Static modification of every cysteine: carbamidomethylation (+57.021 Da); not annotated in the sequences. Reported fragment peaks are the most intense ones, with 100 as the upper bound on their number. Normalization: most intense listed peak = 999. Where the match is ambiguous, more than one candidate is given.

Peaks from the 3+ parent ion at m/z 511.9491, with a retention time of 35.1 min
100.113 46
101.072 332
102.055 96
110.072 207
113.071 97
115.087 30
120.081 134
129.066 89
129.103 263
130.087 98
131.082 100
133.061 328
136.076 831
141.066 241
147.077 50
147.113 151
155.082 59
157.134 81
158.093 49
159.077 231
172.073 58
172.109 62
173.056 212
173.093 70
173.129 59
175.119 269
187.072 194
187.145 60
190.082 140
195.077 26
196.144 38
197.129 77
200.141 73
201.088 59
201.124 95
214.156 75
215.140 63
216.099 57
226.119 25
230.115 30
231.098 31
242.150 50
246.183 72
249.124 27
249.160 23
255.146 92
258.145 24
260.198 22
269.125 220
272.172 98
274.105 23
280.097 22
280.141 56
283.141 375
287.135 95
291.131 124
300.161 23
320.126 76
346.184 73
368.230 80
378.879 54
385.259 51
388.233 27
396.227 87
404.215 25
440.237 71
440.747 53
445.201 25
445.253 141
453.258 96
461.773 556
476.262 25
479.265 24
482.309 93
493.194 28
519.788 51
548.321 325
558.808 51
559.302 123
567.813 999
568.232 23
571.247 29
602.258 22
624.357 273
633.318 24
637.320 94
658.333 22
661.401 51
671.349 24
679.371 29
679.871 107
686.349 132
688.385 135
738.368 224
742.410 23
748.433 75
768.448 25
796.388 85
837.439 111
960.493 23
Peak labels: 175.119 (y1+ +R); 385.259 (y3+ +PL); 482.309 (y4+ +P); 461.773 (y7++ +HFR); 567.813 (y9++ +PD); 624.357 (y10++ +I); 688.385 (y11++ +Q); 159.077 (b2+ +GT); 287.135 (b3+ +Q); 158.093 (y1-NH3+); 368.230 (y3-NH3+); 768.448 (y6-NH3+); 453.258 (y7-NH3++); 558.808 (y9-H2O++); 559.302 (y9-NH3++); 679.871 (y11-NH3++); 141.066 (b2-H2O+); 269.125 (b3-H2O+); 479.265 (b5-H2O+); 131.082 (a2+); 101.072 (imm Q); 110.072 (imm H); 120.081 (imm F)
Match: GTQIPDHFRPPLR (confidence 99%)
PTMs: none
Calculated monoisotopic mass: 1532.8212 Da
Precursor mass error: +2.8 ppm
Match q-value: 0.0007
Organism: Homo sapiens
Measured neutral mass: 1532.825 Da

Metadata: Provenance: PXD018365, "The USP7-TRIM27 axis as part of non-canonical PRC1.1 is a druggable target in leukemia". Sample from Homo sapiens. Sample conditions: strain: K562; genotype: expressing GFP-RING1B; treatment: vehicle (DMSO); extract: GFP-Trap pull-down. Proteolytic enzyme: trypsin. Data were collected with HCD fragmentation on Q Exactive.